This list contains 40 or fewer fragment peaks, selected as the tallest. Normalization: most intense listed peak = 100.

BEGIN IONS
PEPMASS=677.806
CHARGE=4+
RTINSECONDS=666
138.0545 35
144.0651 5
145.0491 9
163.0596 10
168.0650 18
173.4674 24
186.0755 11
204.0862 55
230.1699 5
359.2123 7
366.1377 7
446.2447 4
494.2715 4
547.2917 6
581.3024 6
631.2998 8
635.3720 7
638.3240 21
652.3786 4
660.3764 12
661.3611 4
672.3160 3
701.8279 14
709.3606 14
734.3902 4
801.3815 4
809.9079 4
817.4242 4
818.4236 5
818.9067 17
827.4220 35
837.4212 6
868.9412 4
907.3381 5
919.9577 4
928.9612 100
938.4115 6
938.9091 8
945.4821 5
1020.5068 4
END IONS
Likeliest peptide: (+229.16)-VAN(+1054.37)SSEQAGSYVGR
Probability: 90%
Formula: C106[13C]4H179N22[15N]O55
Theoretical neutral mass: 2707.2021 Da
Matched intensity: 65%
Cleavages seen: 5 of 13
Protein match: Hydrolase-like protein (CTHT_0049390, G0SB94)
Precursor neutral mass: 2707.195 Da
Residues whose order the peaks leave open: V1-E6, Y11-R14
Ions assigned:
* 138.0545 = oxonium HexNAc fragment
* 144.0651 = oxonium HexNAc fragment
* 168.0650 = oxonium HexNAc-2H2O
* 186.0755 = oxonium HexNAc-H2O
* 204.0862 = oxonium HexNAc
* 230.1699 = cleaved tag
* 366.1377 = oxonium HexHexNAc
* 494.2715 = y4
* 581.3024 = y5
* 638.3240 = y6
* 709.3606 = y7
* 817.4242 = b6
* 827.4220 = Y0 2+
* 837.4212 = y8
* 928.9612 = Y1 2+
* 945.4821 = b7

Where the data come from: Sample source (organism): Thermochaetoides thermophila. Conditions of this sample: strain: CGMCC 3.17990; material: mycelium; medium: CCM medium; time: 3 days growth; temperature: 30, 50 and 55 °C mixed in one TMT set; fraction: 13. The protease used was trypsin. Run on Q Exactive Plus, fragmented with HCD.